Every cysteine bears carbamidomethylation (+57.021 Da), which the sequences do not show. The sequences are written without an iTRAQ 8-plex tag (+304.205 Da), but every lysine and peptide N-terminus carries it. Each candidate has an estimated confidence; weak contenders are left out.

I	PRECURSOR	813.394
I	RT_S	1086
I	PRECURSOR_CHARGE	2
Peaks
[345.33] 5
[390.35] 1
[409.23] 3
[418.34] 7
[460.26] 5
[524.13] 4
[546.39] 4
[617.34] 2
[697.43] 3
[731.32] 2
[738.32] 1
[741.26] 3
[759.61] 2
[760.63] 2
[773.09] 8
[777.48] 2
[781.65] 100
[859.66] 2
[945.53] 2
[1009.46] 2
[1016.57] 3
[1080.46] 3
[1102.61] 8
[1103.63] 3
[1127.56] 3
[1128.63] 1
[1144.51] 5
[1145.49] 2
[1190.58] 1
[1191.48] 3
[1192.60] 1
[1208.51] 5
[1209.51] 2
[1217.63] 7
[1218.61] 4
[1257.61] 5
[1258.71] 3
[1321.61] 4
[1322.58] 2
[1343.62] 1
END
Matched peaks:
y3+	409.23
y4+	524.13
y8+	1009.46
y9+	1080.46
y10+	1208.51
b1+	418.34
b2+	546.39
b3+	617.34
b4+	731.32
b7+	1102.61
b8+	1217.63
y10-NH3+	1191.48
a1+	390.35
b7+ isotope	1103.63
y10-NH3+ isotope	1192.60
y10+ isotope	1209.51
b8+ isotope	1218.61
Candidate sequences:
1. IQANQQDDSM(+15.99)R | 0.99
Mods: oxidation on M10
Theoretical neutral mass: 1624.7782 Da
Share of listed intensity explained: 28%
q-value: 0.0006
Observed mass: 1624.773 Da

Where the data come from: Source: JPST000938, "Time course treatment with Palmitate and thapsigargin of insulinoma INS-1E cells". Derived from Rattus rattus. Sample details: material: INS-1E insulinoma cells; strain: INS-1E. Cleaved with trypsin. The mass spectrometer used was LTQ Orbitrap Velos, with CID as the fragmentation method. The fragment scans are low resolution (about ±0.5 m/z).